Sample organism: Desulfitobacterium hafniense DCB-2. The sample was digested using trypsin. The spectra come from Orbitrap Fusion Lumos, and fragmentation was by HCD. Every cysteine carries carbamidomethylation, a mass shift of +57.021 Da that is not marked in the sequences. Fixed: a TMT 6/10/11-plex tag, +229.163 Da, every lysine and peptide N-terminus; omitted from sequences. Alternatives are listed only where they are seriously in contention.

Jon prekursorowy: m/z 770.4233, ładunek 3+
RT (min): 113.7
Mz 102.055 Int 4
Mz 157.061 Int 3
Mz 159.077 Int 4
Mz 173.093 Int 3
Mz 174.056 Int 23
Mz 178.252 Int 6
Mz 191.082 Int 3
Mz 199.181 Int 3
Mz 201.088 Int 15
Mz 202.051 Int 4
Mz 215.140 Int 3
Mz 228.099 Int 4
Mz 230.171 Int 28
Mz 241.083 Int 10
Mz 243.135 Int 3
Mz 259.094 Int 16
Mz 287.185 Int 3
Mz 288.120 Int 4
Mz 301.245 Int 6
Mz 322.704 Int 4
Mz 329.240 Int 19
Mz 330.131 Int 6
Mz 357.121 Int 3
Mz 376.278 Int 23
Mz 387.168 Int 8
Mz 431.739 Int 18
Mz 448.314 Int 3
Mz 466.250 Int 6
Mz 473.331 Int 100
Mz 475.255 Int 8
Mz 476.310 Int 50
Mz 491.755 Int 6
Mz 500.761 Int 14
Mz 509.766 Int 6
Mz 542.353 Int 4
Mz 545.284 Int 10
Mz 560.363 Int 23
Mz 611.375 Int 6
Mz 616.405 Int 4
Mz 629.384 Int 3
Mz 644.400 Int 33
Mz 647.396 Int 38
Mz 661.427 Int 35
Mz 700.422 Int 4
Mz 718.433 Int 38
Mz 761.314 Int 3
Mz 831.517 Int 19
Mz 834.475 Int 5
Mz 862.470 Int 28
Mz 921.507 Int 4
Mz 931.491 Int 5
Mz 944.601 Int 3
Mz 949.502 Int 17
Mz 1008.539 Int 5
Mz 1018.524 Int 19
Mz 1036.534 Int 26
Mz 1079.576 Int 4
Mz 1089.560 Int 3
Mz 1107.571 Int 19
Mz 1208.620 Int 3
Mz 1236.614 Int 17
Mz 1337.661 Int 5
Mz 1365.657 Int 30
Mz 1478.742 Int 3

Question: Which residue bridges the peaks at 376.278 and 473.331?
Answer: Gap: 97.053 | Match: proline (P) | Residue mass: 97.053

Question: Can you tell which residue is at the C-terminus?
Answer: It is lysine (K).

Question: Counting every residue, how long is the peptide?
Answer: Residues: 17.

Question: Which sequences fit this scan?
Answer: VFPAW[Dioxidation]SSAEEILASSPK
Estimated confidence: high

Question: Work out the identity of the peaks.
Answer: 102.055: E immonium, 159.077: int SA, 173.093: int AE-CO, 201.088: int AE, 215.140: int EI-CO, 230.171: tag ion, 241.083: int EE-H2O, 243.135: int EI, 259.094: int EE, 288.120: int SAE, 301.245: a1, 329.240: b1, 330.131: int AEE, 376.278: y1, 387.168: int PAW[Dioxidation], 448.314: a2, 473.331: y2, 476.310: b2, 542.353: y3-H2O, 560.363: y3, 616.405: a4, 629.384: y4-H2O, 644.400: b4, 647.396: y4, 700.422: y5-H2O, 718.433: y5, 831.517: y6, 834.475: a5, 862.470: b5, 921.507: a6, 931.491: b6-H2O, 944.601: y7, 949.502: b6, 1008.539: a7, 1018.524: b7-H2O, 1036.534: b7, 1079.576: a8, 1089.560: b8-H2O, 1107.571: b8, 1208.620: a9, 1236.614: b9, 1337.661: a10, 1365.657: b10, 1478.742: b11

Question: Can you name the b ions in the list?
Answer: b1, b2, b4, b5, b6, b7, b8, b9, b10 and b11.